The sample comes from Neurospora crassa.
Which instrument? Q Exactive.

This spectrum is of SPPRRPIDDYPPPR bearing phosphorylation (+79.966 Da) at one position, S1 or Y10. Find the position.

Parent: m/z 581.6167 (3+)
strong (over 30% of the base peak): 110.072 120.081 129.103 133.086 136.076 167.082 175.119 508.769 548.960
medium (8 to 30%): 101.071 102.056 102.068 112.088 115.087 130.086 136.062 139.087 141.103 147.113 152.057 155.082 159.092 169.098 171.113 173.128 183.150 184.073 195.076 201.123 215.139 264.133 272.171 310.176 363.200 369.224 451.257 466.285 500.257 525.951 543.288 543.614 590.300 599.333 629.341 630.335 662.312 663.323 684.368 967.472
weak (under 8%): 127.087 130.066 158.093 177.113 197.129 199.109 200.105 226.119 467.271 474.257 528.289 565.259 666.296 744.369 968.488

Site = S1; peptide = S(ph)PPRRPIDDYPPPR. Ion evidence (y5 at 629.341 and y6 at 744.369) fits S1, not Y10.

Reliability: near certain
Peak assignments: [(175.119, "y1"), (272.171, "y2"), (369.224, "y3"), (466.285, "y4"), (629.341, "y5"), (744.369, "y6"), (525.951, "y13+++"), (158.093, "y1-NH3"), (167.082, "b2-H3PO4"), (264.133, "b3-H3PO4"), (451.257, "b8-H3PO4++"), (508.769, "b9-H3PO4++"), (590.300, "b10-H3PO4++"), (548.960, "parent-H3PO4+++"), (112.088, "imm(R-NH3)"), (136.076, "imm(Y)"), (630.335, "y5 iso1")]